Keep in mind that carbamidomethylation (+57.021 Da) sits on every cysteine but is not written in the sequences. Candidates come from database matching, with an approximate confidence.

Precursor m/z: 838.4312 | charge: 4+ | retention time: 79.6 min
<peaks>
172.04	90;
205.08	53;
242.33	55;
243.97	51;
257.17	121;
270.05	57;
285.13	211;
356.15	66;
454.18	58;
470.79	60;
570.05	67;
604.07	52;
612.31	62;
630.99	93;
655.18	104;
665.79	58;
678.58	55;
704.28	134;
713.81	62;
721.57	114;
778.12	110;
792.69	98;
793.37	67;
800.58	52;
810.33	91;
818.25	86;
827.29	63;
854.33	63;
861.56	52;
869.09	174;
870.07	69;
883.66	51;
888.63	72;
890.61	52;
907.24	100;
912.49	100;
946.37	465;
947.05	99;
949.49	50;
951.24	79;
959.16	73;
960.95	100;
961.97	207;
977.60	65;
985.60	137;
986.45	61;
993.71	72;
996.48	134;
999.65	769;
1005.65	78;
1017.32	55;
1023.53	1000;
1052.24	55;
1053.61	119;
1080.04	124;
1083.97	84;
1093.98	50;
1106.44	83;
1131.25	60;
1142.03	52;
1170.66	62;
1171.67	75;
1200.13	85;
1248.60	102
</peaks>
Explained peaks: 704.28 [y6] | 888.63 [y8 +LA] | 985.60 [y9 +P] | 1170.66 [y11 +GK] | 818.25 [y15^2+] | 946.37 [y19^2+] | 630.99 [y19^3+] | 1052.24 [y21^2+ +LV] | 869.09 [y25^3+] | 960.95 [y27^3+ +FE] | 999.65 [y28^3+ +D] | 172.04 [b2 +[Carbamyl]-AG] | 285.13 [b3 +L] | 356.15 [b4 +A] | 1248.60 [b11] | 257.17 [a3] | 986.45 [y9 isotope]
Proposed sequence: [Carbamyl]-AGLADFETERDLVGGAAIDVHGKPLADETLAR
Conf.: 35%
Alternative assignments: another sequence or form [65%]
Neutral mass: 3349.696 Da

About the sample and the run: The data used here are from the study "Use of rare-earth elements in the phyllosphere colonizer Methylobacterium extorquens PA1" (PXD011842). Organism: Methylorubrum extorquens PA1. Recorded for this sample: strain: PA1; material: bacterial cells. Digested with trypsin. The instrument was Orbitrap Fusion, and the fragmentation method was HCD. Fragments were measured at unit resolution, so match them within 0.5 m/z.